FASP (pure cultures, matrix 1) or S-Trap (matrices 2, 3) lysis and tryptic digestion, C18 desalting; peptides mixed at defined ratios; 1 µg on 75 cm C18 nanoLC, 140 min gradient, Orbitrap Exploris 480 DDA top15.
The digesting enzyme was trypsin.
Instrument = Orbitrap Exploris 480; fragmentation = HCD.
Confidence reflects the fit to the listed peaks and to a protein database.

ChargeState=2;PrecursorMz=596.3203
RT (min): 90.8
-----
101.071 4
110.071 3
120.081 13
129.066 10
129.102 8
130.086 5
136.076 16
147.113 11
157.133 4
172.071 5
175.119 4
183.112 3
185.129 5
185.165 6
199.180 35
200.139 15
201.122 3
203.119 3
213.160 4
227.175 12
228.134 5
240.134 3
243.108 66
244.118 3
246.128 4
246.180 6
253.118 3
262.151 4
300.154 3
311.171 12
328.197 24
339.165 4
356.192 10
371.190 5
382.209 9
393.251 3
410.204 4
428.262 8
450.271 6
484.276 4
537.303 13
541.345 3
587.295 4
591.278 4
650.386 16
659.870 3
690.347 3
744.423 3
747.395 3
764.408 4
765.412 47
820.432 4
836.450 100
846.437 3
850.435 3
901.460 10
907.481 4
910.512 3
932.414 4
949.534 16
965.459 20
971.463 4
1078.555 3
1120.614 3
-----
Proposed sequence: AGNIADLSGFVK - 99%
Modifications: none; Intensity explained: 64%; Bond coverage: 10 of 11; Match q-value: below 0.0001; Neutral mass: 1190.626 Da; Stretches of unproven order: A1-G2
Identified fragments:
-----
101.071 4 = a(2)
110.071 3 = unknown
120.081 13 = immonium F
129.066 10 = b(2)
129.102 8 = y(1)-H2O
130.086 5 = y(1)-NH3
136.076 16 = unknown
147.113 11 = y(1)
157.133 4 = internal IA-CO
172.071 5 = internal GN
175.119 4 = unknown
183.112 3 = internal LS-H2O
185.129 5 = internal IA
185.165 6 = unknown
199.180 35 = unknown
200.139 15 = internal NI-CO
201.122 3 = internal LS
203.119 3 = unknown
213.160 4 = unknown
227.175 12 = unknown
228.134 5 = internal NI
240.134 3 = unknown
243.108 66 = b(3)
244.118 3 = unknown
246.128 4 = unknown
246.180 6 = y(2)
253.118 3 = unknown
262.151 4 = unknown
300.154 3 = internal IAD
311.171 12 = unknown
328.197 24 = a(4)
339.165 4 = b(4)-NH3
356.192 10 = b(4)
371.190 5 = unknown
382.209 9 = unknown
393.251 3 = y(3)
410.204 4 = b(5)-NH3
428.262 8 = unknown
450.271 6 = y(4)
484.276 4 = unknown
537.303 13 = y(5)
541.345 3 = unknown
587.295 4 = unknown
591.278 4 = unknown
650.386 16 = y(6)
659.870 3 = unknown
690.347 3 = unknown
744.423 3 = unknown
747.395 3 = unknown
764.408 4 = unknown
765.412 47 = y(7)
820.432 4 = unknown
836.450 100 = y(8)
846.437 3 = unknown
850.435 3 = unknown
901.460 10 = unknown
907.481 4 = unknown
910.512 3 = unknown
932.414 4 = unknown
949.534 16 = y(9)
965.459 20 = unknown
971.463 4 = unknown
1078.555 3 = unknown
1120.614 3 = unknown
-----